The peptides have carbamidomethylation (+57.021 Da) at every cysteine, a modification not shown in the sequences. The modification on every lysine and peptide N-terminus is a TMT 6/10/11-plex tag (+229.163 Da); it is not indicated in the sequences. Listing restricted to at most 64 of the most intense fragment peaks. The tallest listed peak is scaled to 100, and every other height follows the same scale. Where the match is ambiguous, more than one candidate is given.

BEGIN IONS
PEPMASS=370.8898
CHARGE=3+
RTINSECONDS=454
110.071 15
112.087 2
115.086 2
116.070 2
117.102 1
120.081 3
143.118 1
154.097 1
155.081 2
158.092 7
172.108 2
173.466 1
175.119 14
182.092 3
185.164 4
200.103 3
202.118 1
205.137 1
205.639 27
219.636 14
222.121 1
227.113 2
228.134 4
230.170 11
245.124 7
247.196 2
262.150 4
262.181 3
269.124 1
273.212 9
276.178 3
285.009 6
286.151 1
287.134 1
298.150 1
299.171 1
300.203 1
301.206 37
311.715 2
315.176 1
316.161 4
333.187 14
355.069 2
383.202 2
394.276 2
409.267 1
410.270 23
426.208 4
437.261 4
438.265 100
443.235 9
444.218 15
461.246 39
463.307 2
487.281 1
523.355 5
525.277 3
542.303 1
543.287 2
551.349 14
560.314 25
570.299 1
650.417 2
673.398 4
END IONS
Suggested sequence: AHLVQASR
Certainty: very strong, 99%
Could also be: none
Formula: C45[13C]4H84N15[15N]O13; Theoretical neutral mass: 1109.6508 Da; Protein: Endocytosis protein 3 (CTHT_0038390, G0S8K3); Location: 98-105; Organism: Chaetomium thermophilum
Peaks accounted for: 175.12: y1, 262.15: y2, 333.19: y3, 461.25: y4, 560.31: y5, 673.40: y6, 301.21: b1, 438.27: b2, 219.64: b2²⁺, 551.35: b3, 276.18: b3²⁺, 650.42: b4, 158.09: y1-NH3, 245.12: y2-NH3, 315.18: y3-H2O, 316.16: y3-NH3, 443.24: y4-H2O, 444.22: y4-NH3, 222.12: y4-H2O²⁺, 542.30: y5-H2O, 543.29: y5-NH3, 273.21: a1, 410.27: a2, 523.36: a3, 172.11: int. QA-CO, 200.10: int. QA, 228.13: int. VQ, 269.12: int. QAS-H2O, 287.13: int. QAS, 299.17: int. VQA, 110.07: imm(H), 112.09: imm(R-NH3), 230.17: whole tag

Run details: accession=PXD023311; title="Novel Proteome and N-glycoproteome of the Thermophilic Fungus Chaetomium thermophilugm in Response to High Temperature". The biological material was derived from Thermochaetoides thermophila. Sample details: strain: CGMCC 3.17990; material: mycelium; medium: CCM medium; time: 3 days growth; temperature: 30, 50 and 55 °C mixed in one TMT set; fraction: 3. Protein digestion was performed with trypsin. The measurements used Q Exactive Plus as the mass spectrometer and HCD for fragmentation.